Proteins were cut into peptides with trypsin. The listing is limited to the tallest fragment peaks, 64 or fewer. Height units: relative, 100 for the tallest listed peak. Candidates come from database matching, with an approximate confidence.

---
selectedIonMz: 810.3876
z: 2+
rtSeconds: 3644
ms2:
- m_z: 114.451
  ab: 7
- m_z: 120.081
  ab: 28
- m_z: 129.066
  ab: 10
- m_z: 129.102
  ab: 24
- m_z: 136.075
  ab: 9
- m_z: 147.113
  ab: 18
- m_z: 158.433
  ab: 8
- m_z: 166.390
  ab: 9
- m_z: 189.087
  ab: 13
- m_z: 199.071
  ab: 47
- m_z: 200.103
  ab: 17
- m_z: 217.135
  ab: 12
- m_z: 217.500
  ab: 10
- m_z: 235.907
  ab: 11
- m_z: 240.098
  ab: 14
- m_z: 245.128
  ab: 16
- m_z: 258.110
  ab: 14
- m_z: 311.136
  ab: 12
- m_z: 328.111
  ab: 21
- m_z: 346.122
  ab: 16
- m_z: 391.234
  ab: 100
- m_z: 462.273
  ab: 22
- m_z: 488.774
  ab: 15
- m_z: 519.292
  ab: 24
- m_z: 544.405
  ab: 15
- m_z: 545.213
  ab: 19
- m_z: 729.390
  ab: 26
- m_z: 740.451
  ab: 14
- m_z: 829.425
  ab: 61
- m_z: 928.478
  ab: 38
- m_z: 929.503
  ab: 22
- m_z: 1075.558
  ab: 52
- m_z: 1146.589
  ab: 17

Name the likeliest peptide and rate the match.
DTEQAFVYFGAPFK (confidence 99%)

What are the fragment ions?
120.081,imm. F
129.066,int GA
129.102,y_1-H2O
136.075,imm. Y
147.113,y_1
189.087,a_2
199.071,b_2-H2O
200.103,int QA
217.135,int PF-CO
240.098,int EQ-H2O
245.128,int PF
258.110,int EQ
311.136,int YF
328.111,b_3-H2O
346.122,b_3
391.234,y_3
462.273,y_4
519.292,y_5
545.213,b_5
829.425,y_7
928.478,y_8
1075.558,y_9
1146.589,y_10

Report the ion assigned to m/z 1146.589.
m/z 1146.589 is due to y_10, that is, the last 10 residues (AFVYFGAPFK), charge 1+.

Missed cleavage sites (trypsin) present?
No missed cleavages.

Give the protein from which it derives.
Non-peptidase homolog YmxG (ymxG, O25371, Helicobacter pylori), residues 253 to 266.